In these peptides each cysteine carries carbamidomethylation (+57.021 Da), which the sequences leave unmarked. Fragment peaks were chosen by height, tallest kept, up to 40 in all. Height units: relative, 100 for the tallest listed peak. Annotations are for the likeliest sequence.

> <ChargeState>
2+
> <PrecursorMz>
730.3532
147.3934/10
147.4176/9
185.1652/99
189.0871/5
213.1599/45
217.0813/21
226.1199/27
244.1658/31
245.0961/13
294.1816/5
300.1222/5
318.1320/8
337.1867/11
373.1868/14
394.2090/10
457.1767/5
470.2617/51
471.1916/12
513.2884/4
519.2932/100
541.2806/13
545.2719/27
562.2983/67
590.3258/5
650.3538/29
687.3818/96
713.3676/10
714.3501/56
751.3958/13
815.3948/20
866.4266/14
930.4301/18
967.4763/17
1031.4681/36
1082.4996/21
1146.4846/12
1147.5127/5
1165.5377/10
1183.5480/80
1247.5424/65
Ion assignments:
a2: 185.1652
b2: 213.1599
y2: 244.1658
int. TDT: 318.1320
y4: 470.2617
int. PM(+15.99)PE: 471.1916
y6-CH4SO: 650.3538
y6: 714.3501
y7-CH4SO: 751.3958
y7: 815.3948
y8-CH4SO: 866.4266
y8: 930.4301
y9-CH4SO: 967.4763
y9: 1031.4681
y10-CH4SO: 1082.4996
y10: 1146.4846
y11-CH4SO: 1183.5480
y11: 1247.5424
Putative IDs: {"LVTDTDTPM(+15.99)PEPK": "very likely", "LVTDTDTP(+15.99)MPEPK": "long shot"}
Elemental formula: C62H102N14O24S
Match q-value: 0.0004
Protein match: SUMO-activating enzyme subunit (LOC113497701, A0A7E5VY37)
Organism: Trichoplusia ni
Observed mass: 1458.692 Da

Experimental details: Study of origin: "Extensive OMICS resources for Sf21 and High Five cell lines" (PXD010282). The study's record names Spodoptera frugiperda and Trichoplusia ni. The protease used was trypsin. Processing: isotope clusters collapsed and converted to charge 1; other peaks left as measured.